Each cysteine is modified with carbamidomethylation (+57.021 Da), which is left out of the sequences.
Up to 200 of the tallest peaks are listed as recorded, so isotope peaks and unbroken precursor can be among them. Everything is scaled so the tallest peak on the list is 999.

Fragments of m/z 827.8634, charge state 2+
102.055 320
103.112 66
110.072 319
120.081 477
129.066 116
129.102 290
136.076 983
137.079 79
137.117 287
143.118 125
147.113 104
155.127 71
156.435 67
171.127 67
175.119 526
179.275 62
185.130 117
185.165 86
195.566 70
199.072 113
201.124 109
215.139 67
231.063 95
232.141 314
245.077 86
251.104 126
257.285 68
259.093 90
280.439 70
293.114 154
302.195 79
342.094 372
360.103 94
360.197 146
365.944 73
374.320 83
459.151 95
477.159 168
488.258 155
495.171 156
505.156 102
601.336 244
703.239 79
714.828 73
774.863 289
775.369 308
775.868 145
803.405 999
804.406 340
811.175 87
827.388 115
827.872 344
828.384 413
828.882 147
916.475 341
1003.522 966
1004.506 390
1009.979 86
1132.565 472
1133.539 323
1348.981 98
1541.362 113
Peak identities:
175.119  y1
232.141  y2
360.197  y3
488.258  y4
601.336  y5
803.405  y7
916.475  y8
1003.522  y9
1132.565  y10
245.077  b2
360.103  b3
342.094  b3-H2O
505.156  b4-H2O
102.055  a1
201.124  internal SI
231.063  internal N[Deamidated]D
293.114  internal YE
495.171  internal DYES
136.076  Imm-Y
137.079  Imm-Y isotope
804.406  y7 isotope
Best candidate: EN[Deamidated]DYESISDLQQGR (very high)
PTMs: deamidation on N2
Molecular formula: C67H103N19O30
Monoisotopic mass: 1653.7118 Da
Precursor error: +0.3 ppm
Matched intensity: 53%
Neutral mass: 1653.712 Da
Order taken from the database: E1-N2, S8-D9

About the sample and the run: The biological source of the sample is Homo sapiens. Conditions of this sample: material: formalin-fixed paraffin-embedded tumor tissue; clinical group: diffuse large B-cell lymphoma; mixed: patient tumor and super-SILAC cell line standard; extract: tryptic peptides, strong anion exchange fractionation. Proteins were cut into peptides with trypsin. Precursor fragmentation: HCD.